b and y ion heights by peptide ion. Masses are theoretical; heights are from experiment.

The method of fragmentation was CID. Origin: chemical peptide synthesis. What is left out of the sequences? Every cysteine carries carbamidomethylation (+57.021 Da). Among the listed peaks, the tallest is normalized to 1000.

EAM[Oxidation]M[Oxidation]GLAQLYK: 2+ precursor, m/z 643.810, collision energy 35
201.087 (2) b2 | 310.176 (492) y2 | 348.122 (20) b3 | 368.224 (1) y6²⁺ | 423.260 (434) y3 | 470.252 (30) y8²⁺
495.158 (21) b4 | 543.770 (382) y9²⁺ | 551.319 (610) y4 | 552.179 (171) b5 | 579.288 (27) y10²⁺ | 622.356 (1000) y5
665.263 (57) b6 | 735.440 (129) y6 | 736.300 (91) b7 | 792.461 (396) y7 | 864.359 (53) b8 | 939.497 (285) y8
977.443 (89) b9 | 1086.532 (13) y9 | 1140.506 (91) b10 | 1157.569 (1) y10

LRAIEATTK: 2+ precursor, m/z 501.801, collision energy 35
147.113 (74) y1 | 210.626 (11) y4²⁺ | 248.160 (299) y2 | 270.192 (94) b2 | 275.148 (7) y5²⁺ | 292.182 (9) b5²⁺
327.700 (20) b6²⁺ | 341.230 (48) b3 | 349.208 (155) y3 | 367.208 (27) y7²⁺ | 378.224 (33) b7²⁺ | 420.245 (930) y4
428.748 (56) b8²⁺ | 445.259 (219) y8²⁺ | 454.314 (173) b4 | 549.288 (103) y5 | 583.356 (1000) b5 | 654.393 (416) b6
662.372 (73) y6 | 733.409 (355) y7 | 755.441 (729) b7 | 856.489 (769) b8 | 889.510 (15) y8

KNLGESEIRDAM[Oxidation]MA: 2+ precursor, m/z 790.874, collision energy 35
243.145 (17) b2 | 356.229 (31) b3 | 368.131 (24) y3 | 413.251 (7) b4 | 436.230 (16) b8²⁺ | 439.168 (32) y4
514.280 (17) b9²⁺ | 542.293 (102) b5 | 554.195 (35) y5 | 571.794 (28) b10²⁺ | 607.312 (60) b11²⁺ | 613.263 (70) y11²⁺
669.805 (230) y12²⁺ | 680.830 (208) b12²⁺ | 710.296 (241) y6 | 726.827 (224) y13²⁺ | 746.350 (1000) b13²⁺ | 823.380 (233) y7
871.452 (48) b8 | 952.423 (77) y8 | 1027.553 (66) b9 | 1039.455 (288) y9 | 1142.580 (201) b10 | 1168.497 (37) y10
1213.617 (26) b11 | 1225.519 (313) y11 | 1338.603 (271) y12 | 1360.653 (15) b12 | 1452.646 (178) y13

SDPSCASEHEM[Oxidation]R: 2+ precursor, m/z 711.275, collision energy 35
300.119 (1) b3 | 322.154 (19) y2 | 387.151 (10) b4 | 438.187 (1) y7²⁺ | 451.197 (17) y3 | 486.180 (3) b9²⁺
518.203 (20) y8²⁺ | 547.182 (11) b5 | 561.719 (11) y9²⁺ | 588.256 (42) y4 | 610.245 (1000) y10²⁺ | 618.219 (22) b6
624.219 (1) b11²⁺ | 705.251 (3) b7 | 717.298 (3) y5 | 804.331 (47) y6 | 834.293 (15) b8 | 875.368 (41) y7
971.352 (19) b9 | 1035.398 (16) y8 | 1100.395 (28) b10 | 1122.430 (12) y9 | 1219.483 (5) y10 | 1247.430 (8) b11

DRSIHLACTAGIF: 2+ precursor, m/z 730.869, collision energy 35
272.135 (8) b2 | 279.170 (8) y2 | 336.192 (2) y3 | 359.167 (8) b3 | 361.701 (15) b6²⁺ | 397.219 (25) b7²⁺
407.229 (7) y4 | 472.251 (52) b4 | 477.235 (26) b8²⁺ | 495.247 (4) y9²⁺ | 508.277 (16) y5 | 527.759 (41) b9²⁺
551.789 (11) y10²⁺ | 563.277 (77) b10²⁺ | 591.788 (1000) b11²⁺ | 595.305 (10) y11²⁺ | 609.310 (110) b5 | 648.330 (702) b12²⁺
668.307 (46) y6 | 673.356 (102) y12²⁺ | 722.394 (172) b6 | 739.344 (9) y7 | 793.432 (156) b7 | 852.428 (22) y8
953.462 (52) b8 | 989.487 (62) y9 | 1054.510 (28) b9 | 1102.571 (6) y10 | 1125.547 (33) b10 | 1182.568 (60) b11
1189.603 (6) y11 | 1295.652 (7) b12 | 1345.704 (1) y12

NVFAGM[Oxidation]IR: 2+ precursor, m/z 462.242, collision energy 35
175.119 (20) y1 | 214.119 (258) b2 | 282.152 (1) y5²⁺ | 288.203 (15) y2 | 355.686 (61) y6²⁺ | 361.187 (253) b3
405.221 (26) y7²⁺ | 432.224 (127) b4 | 435.238 (8) y3 | 489.246 (10) b5 | 492.260 (166) y4 | 563.297 (193) y5
636.281 (11) b6 | 710.365 (1000) y6 | 749.365 (13) b7 | 809.434 (8) y7